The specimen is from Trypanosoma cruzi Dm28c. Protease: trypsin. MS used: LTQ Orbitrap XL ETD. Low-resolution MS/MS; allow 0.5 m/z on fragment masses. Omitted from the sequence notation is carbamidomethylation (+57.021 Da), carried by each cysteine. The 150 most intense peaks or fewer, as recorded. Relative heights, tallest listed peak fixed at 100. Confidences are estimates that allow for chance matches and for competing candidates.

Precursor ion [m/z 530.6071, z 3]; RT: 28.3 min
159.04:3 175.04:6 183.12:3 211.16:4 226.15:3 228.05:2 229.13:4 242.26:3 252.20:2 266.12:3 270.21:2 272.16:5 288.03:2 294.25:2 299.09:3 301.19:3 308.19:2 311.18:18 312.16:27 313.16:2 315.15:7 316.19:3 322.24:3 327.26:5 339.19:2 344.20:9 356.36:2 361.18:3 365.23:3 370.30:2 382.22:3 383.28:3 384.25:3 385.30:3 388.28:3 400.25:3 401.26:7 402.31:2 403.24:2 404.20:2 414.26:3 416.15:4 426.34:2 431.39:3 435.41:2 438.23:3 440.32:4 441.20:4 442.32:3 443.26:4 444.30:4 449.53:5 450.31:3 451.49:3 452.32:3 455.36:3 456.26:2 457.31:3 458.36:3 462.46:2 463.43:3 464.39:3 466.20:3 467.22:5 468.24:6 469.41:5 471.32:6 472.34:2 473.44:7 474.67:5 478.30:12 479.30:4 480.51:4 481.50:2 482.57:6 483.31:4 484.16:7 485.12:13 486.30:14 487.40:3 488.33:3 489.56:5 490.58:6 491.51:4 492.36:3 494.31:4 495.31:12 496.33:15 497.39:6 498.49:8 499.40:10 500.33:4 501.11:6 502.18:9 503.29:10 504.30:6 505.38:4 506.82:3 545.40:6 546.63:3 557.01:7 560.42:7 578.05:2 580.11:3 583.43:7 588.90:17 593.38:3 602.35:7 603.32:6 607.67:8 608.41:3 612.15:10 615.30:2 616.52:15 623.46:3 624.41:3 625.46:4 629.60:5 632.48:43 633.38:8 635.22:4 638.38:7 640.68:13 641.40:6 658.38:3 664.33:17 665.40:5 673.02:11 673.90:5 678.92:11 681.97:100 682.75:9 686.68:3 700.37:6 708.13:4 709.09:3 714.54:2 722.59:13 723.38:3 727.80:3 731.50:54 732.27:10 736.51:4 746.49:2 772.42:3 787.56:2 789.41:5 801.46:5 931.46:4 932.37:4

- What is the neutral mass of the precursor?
  1588.799 Da, found by subtracting 1.00728 from the m/z and multiplying the difference by 3.

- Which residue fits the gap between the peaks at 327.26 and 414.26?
  Gap 87.00: serine (S), residue mass 87.03.

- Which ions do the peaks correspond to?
  327.26 b3, 414.26 b4, 471.32 b5, 472.34 b5+i, 478.30 y4, 479.30 y4+i, 588.90 y11²⁺, 632.48 y12²⁺, 664.33 y6, 665.40 y6+i, 673.02 y13-H2O²⁺, 681.97 y13²⁺, 722.59 b14²⁺ or y14-H2O²⁺, 731.50 y14²⁺, 789.41 b8, 801.46 y7

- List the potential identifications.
  - KVVSGGNFHGEYPAK [confident, 99%]

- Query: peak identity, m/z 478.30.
  Assignment for m/z 478.30: y4, i.e. the last 4 residues (YPAK), charge 1+.

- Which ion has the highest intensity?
  m/z 681.97 is identified as y13²⁺, representing the last 13 residues (VSGGNFHGEYPAK), charge 2+.

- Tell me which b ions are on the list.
  b3, b4, b5 and b8.

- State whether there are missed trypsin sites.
  1 missed: after K1.